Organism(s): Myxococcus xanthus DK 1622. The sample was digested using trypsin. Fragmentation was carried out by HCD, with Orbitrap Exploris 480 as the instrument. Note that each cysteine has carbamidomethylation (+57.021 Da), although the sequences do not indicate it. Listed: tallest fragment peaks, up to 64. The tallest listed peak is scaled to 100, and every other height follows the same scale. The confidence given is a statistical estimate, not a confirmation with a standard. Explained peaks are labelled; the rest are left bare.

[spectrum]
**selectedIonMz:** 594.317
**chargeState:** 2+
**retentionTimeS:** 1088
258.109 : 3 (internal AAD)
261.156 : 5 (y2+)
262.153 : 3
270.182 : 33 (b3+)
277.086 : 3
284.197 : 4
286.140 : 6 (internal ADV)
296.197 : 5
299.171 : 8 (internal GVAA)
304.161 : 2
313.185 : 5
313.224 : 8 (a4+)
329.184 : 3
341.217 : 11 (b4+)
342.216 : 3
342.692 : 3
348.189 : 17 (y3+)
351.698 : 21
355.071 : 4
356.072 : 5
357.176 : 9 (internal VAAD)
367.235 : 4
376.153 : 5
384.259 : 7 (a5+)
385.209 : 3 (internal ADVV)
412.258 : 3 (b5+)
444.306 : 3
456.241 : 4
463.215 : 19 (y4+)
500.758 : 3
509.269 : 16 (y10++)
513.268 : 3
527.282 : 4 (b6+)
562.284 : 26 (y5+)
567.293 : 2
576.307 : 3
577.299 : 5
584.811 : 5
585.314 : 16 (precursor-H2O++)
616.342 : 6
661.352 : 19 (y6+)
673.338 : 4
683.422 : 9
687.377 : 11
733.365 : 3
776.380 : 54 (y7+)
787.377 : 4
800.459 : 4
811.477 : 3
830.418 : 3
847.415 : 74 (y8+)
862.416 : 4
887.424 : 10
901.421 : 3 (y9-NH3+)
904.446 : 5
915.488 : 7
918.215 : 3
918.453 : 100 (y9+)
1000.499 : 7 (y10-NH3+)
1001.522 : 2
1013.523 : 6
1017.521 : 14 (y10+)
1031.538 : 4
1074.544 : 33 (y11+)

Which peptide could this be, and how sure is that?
{"LGVAADVVDSNK": 0.99}